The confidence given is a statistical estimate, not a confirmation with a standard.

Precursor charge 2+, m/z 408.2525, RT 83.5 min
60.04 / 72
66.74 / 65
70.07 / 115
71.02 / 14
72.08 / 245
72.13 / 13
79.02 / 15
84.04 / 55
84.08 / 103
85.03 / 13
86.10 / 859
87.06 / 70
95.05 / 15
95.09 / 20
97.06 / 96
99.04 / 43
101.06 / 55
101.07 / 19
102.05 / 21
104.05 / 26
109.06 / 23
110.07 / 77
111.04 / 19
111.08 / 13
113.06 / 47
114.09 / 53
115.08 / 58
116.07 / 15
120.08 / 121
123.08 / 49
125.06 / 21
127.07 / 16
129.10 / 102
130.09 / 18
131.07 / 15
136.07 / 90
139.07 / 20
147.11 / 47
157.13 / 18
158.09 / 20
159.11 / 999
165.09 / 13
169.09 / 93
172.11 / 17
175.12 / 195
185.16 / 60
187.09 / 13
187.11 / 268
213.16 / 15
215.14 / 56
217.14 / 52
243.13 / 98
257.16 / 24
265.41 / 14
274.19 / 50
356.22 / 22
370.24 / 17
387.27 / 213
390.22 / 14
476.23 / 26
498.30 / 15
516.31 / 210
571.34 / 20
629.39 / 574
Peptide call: SVLELVR (confidence 99%)
Modified residues: none
Order not fixed by the main ion series: S1-V2
Fragment assignments:
60.04 / 72 "a1"
66.74 / 65 "?"
70.07 / 115 "?"
71.02 / 14 "?"
72.08 / 245 "imm V"
72.13 / 13 "?"
79.02 / 15 "?"
84.04 / 55 "imm E-H2O"
84.08 / 103 "?"
85.03 / 13 "?"
86.10 / 859 "imm L/I"
87.06 / 70 "?"
95.05 / 15 "?"
95.09 / 20 "?"
97.06 / 96 "?"
99.04 / 43 "?"
101.06 / 55 "?"
101.07 / 19 "?"
102.05 / 21 "imm E"
104.05 / 26 "?"
109.06 / 23 "?"
110.07 / 77 "?"
111.04 / 19 "?"
111.08 / 13 "?"
113.06 / 47 "?"
114.09 / 53 "?"
115.08 / 58 "?"
116.07 / 15 "?"
120.08 / 121 "?"
123.08 / 49 "?"
125.06 / 21 "?"
127.07 / 16 "?"
129.10 / 102 "?"
130.09 / 18 "?"
131.07 / 15 "?"
136.07 / 90 "?"
139.07 / 20 "?"
147.11 / 47 "?"
157.13 / 18 "?"
158.09 / 20 "y1-NH3"
159.11 / 999 "a2"
165.09 / 13 "?"
169.09 / 93 "?"
172.11 / 17 "?"
175.12 / 195 "y1"
185.16 / 60 "internal VL-CO"
187.09 / 13 "?"
187.11 / 268 "b2"
213.16 / 15 "internal VL"
215.14 / 56 "internal LE-CO"
217.14 / 52 "?"
243.13 / 98 "internal LE"
257.16 / 24 "y2-NH3"
265.41 / 14 "?"
274.19 / 50 "y2"
356.22 / 22 "internal LEL"
370.24 / 17 "y3-NH3"
387.27 / 213 "y3"
390.22 / 14 "?"
476.23 / 26 "?"
498.30 / 15 "y4-H2O"
516.31 / 210 "y4"
571.34 / 20 "?"
629.39 / 574 "y5"

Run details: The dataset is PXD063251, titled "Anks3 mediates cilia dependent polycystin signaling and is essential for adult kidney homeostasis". Organism of origin: Mus musculus. The study asks how Anks3 mediates cilia-dependent polycystin signaling in the kidney. Anks3 was immunoprecipitated from primary kidney cell cultures of an inducible Pkd1 conditional mouse line, with (Pkd1 knockout) or without (wild type) in vitro doxycycline induction, three mice each. The Anks3 interactors and phosphorylation changes were compared by label-free proteomics. Anti-Anks3 immunoprecipitation with Protein G magnetic beads; SDS-PAGE, 75 kDa band excised, in-gel reduction, alkylation and trypsin digestion; nanoACQUITY C18 nanoLC, Orbitrap HCD MS/MS, label-free quantitation, triplicate injections. The protease here was trypsin. Recorded on Q Exactive Plus.